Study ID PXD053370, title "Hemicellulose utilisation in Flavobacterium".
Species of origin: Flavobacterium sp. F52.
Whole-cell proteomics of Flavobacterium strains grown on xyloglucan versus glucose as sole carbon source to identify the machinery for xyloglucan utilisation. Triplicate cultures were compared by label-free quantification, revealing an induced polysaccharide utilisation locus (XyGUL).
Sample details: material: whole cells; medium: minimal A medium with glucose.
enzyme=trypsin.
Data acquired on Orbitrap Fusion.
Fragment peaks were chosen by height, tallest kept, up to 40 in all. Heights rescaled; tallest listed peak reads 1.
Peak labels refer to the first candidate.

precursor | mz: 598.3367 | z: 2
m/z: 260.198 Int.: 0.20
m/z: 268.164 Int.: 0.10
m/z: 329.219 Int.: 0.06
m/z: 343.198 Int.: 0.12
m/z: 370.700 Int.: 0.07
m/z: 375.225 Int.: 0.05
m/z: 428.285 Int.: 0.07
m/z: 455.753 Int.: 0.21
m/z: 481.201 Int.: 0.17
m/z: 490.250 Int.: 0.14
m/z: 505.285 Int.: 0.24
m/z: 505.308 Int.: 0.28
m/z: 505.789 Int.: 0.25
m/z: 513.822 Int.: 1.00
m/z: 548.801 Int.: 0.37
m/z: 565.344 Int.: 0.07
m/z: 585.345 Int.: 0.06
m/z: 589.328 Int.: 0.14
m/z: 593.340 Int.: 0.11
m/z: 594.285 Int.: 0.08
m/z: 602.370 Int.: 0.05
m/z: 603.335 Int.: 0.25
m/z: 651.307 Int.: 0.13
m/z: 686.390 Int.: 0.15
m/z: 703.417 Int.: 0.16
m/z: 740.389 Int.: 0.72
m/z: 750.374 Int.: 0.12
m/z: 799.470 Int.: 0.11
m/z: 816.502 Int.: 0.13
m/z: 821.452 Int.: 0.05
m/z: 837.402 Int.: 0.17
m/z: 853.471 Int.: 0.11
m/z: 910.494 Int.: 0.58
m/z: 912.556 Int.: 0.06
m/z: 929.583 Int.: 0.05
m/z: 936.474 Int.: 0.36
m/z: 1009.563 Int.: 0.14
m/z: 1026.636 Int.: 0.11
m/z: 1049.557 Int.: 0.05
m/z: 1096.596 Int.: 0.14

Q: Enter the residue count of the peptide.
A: Length: 11 residues.

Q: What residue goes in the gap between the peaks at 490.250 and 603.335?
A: The separation is 113.085, consistent with leucine or isoleucine (L/I) at residue mass 113.084.

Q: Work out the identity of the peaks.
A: 260.198 y2 | 268.164 b3-H2O | 343.198 b4 | 370.700 y6^2 | 375.225 y3 | 455.753 y8^2 | 481.201 int HLDD | 490.250 y4 | 505.285 y9^2 | 505.789 y9^2 iso1 | 548.801 y10^2 | 565.344 a6 | 589.328 precursor-H2O^2 | 593.340 b6 | 603.335 y5 | 740.389 y6 | 821.452 b8 | 853.471 y7 | 910.494 y8 | 936.474 b9 | 1009.563 y9 | 1049.557 b10 | 1096.596 y10

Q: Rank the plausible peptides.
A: VSVGIHLDDLK
Probability correct: 0.99

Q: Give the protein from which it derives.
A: Ribonucleoside-diphosphate reductase (nrdA, A0AAC9D1U4, Flavobacterium anhuiense), residues 173 to 183; number of other genes with the same peptide: 2.

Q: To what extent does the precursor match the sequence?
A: The error is -1.7 ppm relative to the theoretical m/z of 598.3377.

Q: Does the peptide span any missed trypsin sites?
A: There are none.

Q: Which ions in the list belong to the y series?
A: y2, y3, y4, y5, y6, y7, y8, y9 and y10.